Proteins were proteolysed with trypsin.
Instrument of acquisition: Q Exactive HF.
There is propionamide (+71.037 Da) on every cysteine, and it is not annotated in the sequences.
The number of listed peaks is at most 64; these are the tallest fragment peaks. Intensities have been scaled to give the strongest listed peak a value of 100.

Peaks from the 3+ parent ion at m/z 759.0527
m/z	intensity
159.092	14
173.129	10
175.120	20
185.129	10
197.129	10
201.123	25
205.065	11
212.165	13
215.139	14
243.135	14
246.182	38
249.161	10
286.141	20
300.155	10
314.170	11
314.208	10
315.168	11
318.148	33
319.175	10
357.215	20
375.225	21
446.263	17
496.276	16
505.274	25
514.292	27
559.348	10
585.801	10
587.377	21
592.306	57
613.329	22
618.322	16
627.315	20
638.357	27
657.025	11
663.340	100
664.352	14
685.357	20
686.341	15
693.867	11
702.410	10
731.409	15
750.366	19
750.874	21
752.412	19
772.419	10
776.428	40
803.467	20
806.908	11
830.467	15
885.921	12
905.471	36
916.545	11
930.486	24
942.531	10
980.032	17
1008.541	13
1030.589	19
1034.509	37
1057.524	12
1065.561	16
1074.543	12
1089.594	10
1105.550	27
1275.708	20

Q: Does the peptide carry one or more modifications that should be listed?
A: Nope.

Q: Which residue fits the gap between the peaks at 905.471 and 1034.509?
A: The gap amounts to 129.038; the matching residue is glutamate (E) at residue mass 129.043.

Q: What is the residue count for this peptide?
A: 21 residues long.

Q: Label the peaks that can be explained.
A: 175.120 y_1 | 319.175 y_3 | 505.274 y_5 | 592.306 y_6 | 663.340 y_7 | 776.428 y_8 | 905.471 y_9 | 1034.509 y_10 | 1105.550 y_11 | 685.357 b_6 | 1057.524 b_9 | 585.801 b_10^2+ | 750.366 b_13^2+ | 806.908 b_14^2+ | 300.155 ADL internal | 314.170 ELA internal | 750.874 b_13^2+ 13C

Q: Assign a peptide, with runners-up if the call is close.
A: KQADLEKDELAEELASSVSGR (99%)
Probable co-eluting peptide: NSIIFGISLNPDVK [z=2] - 246.182 y_2 | 315.168 b_3 | 772.419 y_7 | 942.531 y_9 | 1089.594 y_10